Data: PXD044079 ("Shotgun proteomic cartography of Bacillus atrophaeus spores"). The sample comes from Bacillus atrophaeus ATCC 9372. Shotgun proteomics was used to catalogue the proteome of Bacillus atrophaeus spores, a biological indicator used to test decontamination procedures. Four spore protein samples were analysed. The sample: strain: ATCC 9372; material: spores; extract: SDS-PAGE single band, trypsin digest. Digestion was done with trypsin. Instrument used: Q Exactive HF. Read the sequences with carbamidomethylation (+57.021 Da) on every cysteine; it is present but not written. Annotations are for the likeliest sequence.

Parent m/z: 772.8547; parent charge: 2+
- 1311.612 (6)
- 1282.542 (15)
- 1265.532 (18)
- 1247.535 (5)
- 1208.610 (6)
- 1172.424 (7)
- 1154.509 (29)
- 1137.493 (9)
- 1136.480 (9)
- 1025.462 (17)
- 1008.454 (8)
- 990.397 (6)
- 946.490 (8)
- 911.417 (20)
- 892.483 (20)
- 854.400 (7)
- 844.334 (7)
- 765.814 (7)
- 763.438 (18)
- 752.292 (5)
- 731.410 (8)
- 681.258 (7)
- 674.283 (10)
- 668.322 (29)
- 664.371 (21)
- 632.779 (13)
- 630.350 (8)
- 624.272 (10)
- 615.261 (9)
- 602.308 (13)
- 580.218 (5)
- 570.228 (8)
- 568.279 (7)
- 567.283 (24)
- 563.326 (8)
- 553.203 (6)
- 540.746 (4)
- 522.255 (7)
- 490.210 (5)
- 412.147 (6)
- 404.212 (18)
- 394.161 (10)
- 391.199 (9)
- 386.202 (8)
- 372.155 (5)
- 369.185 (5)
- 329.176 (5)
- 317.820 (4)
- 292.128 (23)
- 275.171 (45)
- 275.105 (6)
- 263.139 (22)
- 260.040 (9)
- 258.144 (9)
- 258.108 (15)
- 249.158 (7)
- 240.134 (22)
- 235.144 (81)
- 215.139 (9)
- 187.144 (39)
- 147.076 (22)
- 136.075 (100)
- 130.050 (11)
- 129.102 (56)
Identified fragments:
147.076: y1 +Q
275.171: y2 +K
404.212: y3 +E
567.283: y4 +Y
668.322: y5 +T
854.400: y6 +W
911.417: y7 +G
1025.462: y8 +N
1154.509: y9 +E
263.139: b2 +VY
391.199: b3 +Q
130.050: y1-NH3
258.144: y2-NH3
386.202: y3-H2O
1136.480: y9-H2O
1137.493: y9-NH3
1265.532: y10-NH3
632.779: y10-H2O++
674.283: b6-NH3
235.144: a2
258.108: int(QE)
292.128: int(YQ)
394.161: int(TYE)
522.255: int(TYEK)
136.075: immonium Y
Peptide call: VYQENGWTYEKQ
Assignment confidence: secure, 99%
Modified residues: none | Formula: C70H97N17O23 | Monoisotopic mass: 1543.6943 Da | Source protein: RNA-binding protein (BATR1942_03150, A0ABM5LUR0) | Protein positions: 271-282 | Organism: Bacillus atrophaeus | Precursor neutral mass: 1543.695 Da | Residues whose order the peaks leave open: V1-Y2
Probable second peptide in the scan: TINSTKEYATSDIEVTYRPK/3 at m/z 772.73, with b2 215.139, y4 563.326, y5 664.371, y6 763.438, y7 892.483